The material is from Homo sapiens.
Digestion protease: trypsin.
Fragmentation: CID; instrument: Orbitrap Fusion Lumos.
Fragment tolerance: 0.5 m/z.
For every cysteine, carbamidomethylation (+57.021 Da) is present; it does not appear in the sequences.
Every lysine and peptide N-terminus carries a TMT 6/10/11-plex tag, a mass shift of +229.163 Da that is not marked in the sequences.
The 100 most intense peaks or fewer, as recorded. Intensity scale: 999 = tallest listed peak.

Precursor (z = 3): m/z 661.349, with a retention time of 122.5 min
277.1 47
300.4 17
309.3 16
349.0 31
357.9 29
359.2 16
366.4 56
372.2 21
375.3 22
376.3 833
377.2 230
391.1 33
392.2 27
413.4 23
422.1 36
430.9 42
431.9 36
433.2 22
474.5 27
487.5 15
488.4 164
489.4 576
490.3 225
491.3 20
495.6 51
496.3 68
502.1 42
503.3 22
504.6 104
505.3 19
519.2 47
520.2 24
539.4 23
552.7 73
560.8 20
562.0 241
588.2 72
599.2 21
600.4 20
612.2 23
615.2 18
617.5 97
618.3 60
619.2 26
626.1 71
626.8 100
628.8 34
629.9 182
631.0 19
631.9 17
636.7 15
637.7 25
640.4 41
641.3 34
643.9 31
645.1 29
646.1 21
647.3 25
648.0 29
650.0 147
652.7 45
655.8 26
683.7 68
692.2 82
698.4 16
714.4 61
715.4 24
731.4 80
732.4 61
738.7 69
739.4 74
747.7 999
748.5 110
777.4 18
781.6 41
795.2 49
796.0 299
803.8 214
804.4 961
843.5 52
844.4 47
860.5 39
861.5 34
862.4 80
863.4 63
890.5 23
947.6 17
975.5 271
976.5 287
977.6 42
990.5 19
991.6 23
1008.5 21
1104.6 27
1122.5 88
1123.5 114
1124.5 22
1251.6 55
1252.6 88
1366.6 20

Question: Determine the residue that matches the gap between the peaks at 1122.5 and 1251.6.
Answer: A difference of 129.1 is observed; it matches glutamate (E), residue mass 129.0.

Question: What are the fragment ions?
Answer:
mz,ion
376.3,y(1) +K
489.4,y(2) +L
617.5,y(3) +Q
731.4,y(4) +N
860.5,y(5) +E
504.6,y(6)^2 +F
560.8,y(7)^2 +I
862.4,b(5)
975.5,b(6) +I
488.4,b(6)^2
1122.5,b(7) +F
562.0,b(7)^2
1251.6,b(8) +E
747.7,b(10)^2 +NQ
377.2,y(1) M+1

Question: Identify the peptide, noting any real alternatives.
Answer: EMQEDIFENQLK
Reliability: very strong

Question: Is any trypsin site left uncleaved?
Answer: No site was missed.

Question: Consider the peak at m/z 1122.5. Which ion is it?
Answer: Assignment for m/z 1122.5: b(7), i.e. the first 7 residues (EMQEDIF), charge 1+.

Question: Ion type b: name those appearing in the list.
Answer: b5, b6, b7, b8 and b10.